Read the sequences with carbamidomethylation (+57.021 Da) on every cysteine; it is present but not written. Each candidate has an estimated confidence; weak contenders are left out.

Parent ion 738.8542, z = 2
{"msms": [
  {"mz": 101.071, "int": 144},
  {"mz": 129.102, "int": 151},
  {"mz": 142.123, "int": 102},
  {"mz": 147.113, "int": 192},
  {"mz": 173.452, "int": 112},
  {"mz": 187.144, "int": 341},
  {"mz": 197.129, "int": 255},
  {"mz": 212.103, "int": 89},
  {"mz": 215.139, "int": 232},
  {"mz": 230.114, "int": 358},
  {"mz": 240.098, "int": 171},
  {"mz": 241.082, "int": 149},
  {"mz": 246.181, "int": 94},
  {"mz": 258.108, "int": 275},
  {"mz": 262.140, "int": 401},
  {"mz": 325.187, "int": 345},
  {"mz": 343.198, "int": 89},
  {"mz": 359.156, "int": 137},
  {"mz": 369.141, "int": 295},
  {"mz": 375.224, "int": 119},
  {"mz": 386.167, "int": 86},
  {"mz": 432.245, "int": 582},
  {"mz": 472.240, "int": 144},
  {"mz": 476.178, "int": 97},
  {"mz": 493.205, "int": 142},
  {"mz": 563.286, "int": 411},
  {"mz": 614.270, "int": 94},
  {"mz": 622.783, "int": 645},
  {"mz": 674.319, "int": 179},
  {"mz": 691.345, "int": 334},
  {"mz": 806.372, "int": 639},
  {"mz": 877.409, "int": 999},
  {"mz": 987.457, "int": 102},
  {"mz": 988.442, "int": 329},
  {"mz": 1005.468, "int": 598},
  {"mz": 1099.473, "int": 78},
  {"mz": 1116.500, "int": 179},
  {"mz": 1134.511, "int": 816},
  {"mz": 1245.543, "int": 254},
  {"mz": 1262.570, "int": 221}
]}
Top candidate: LTQEQADQMGLDK
Probability correct: 0.99
Formula: C60H101N17O24S
Monoisotopic mass: 1475.6926 Da
Mass error: +0.8 ppm
Share of listed intensity explained: 89%
Source protein: Peptidyl-prolyl cis-trans isomerase (SMUL_2042, A0AA86APA5)
Position in protein: 72-84
Protein's organism: Sulfurospirillum multivorans
Labelled peaks: {"imm(Q)": 101.071, "y1-H2O": 129.102, "y1": 147.113, "a2": 187.144, "b2-H2O": 197.129, "int. TQ-H2O": 212.103, "b2": 215.139, "int. TQ": 230.114, "int. QE-H2O": 240.098, "int. QE": 258.108, "y2": 262.140, "b3-H2O": 325.187, "b3": 343.198, "int. TQE": 359.156, "y3": 375.224, "int. QEQ": 386.167, "y4": 432.245, "b4": 472.240, "y5": 563.286, "y11-H2O(2+)": 622.783, "y6-NH3": 674.319, "y6": 691.345, "y7": 806.372, "y8": 877.409, "y9-H2O": 987.457, "y9-NH3": 988.442, "y9": 1005.468, "y10-H2O": 1116.500, "y10": 1134.511, "y11-NH3": 1245.543, "y11": 1262.570}

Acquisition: Species listed for the study: Sulfurospirillum multivorans and Sulfurospirillum cavolei NBRC 109482. Sample details: material: cells; extract: crude extract, short SDS gel cleanup. Digestion enzyme: trypsin. MS instrument: Orbitrap Fusion | fragmentation: HCD.